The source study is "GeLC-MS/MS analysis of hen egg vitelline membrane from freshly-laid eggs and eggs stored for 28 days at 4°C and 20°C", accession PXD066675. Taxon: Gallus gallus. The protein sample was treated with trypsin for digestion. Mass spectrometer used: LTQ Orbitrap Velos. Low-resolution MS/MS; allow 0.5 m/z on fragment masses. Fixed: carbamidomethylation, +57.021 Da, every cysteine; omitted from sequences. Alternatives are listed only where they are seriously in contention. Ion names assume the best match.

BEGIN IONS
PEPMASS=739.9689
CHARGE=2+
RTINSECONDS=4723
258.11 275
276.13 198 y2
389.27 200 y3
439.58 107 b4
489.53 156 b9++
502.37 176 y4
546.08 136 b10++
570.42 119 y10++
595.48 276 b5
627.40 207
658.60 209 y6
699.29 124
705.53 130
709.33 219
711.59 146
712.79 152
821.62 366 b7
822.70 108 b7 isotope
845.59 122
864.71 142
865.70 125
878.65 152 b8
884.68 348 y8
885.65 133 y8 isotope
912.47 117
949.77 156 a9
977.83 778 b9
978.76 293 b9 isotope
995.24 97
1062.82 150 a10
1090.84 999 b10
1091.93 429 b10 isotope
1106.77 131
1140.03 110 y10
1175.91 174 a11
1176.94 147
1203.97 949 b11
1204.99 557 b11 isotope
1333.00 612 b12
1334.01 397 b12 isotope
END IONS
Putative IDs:
* LLLVRPEGVLIEK (high, 99%)
Modified residues: none
Molecular formula: C69H123N17O18
Theoretical neutral mass: 1477.9232 Da
Cleavages seen: 9 of 12
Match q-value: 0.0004
Taxon: Gallus gallus
Observed mass: 1477.923 Da
Stretches of unproven order: P6-E7